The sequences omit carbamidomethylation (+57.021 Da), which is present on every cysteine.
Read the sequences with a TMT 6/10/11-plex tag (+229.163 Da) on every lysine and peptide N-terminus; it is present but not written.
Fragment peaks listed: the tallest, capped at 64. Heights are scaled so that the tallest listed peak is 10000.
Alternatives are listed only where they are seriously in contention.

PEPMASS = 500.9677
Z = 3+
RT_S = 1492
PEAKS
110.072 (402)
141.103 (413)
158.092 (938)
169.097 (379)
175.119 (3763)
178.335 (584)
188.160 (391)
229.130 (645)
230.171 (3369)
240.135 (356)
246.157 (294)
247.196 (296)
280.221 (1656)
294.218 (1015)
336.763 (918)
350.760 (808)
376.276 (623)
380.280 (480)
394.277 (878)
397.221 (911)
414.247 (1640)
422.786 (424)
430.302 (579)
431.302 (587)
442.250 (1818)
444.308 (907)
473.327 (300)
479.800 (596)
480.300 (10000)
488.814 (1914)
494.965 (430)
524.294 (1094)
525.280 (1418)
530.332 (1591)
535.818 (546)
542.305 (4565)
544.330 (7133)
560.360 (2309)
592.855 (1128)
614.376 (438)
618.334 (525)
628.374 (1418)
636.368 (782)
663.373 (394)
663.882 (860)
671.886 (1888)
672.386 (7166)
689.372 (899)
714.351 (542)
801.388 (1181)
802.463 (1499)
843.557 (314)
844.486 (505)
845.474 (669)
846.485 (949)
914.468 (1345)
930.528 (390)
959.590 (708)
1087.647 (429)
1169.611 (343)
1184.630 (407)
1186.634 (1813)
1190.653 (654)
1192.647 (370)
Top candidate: KLSGDQPAAR
Certainty: very high
Modifications: only the fixed ones
Elemental formula: C59[13C]8H115N17[15N]2O19
Matched intensity: 55%
Protein: Treacle protein (TCOF1, Q13428)
Organism: Homo sapiens
Order taken from the database: none
Peak identities: 175.119 -> y(1); 246.157 -> y(2); 414.247 -> y(4); 542.305 -> y(5); 714.351 -> y(7); 801.388 -> y(8); 914.468 -> y(9); 294.218 -> b(1)(2+); 350.760 -> b(2)(2+); 394.277 -> b(3)(2+); 422.786 -> b(4)(2+); 959.590 -> b(5); 480.300 -> b(5)(2+); 1087.647 -> b(6); 544.330 -> b(6)(2+); 592.855 -> b(7)(2+); 628.374 -> b(8)(2+); 158.092 -> y(1)-NH3; 229.130 -> y(2)-NH3; 397.221 -> y(4)-NH3; 525.280 -> y(5)-NH3; 535.818 -> b(6)-NH3(2+); 494.965 -> precursor-H2O(3+); 141.103 -> internal PA-CO; 169.097 -> internal PA; 240.135 -> internal PAA; 230.171 -> tag ion

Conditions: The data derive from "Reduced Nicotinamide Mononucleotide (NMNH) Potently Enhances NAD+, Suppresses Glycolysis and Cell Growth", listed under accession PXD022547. In terms of species, the sample is from Homo sapiens. Sample conditions: material: cultured cells. Proteins were cut into peptides with trypsin. Acquired on Orbitrap Fusion Lumos with HCD.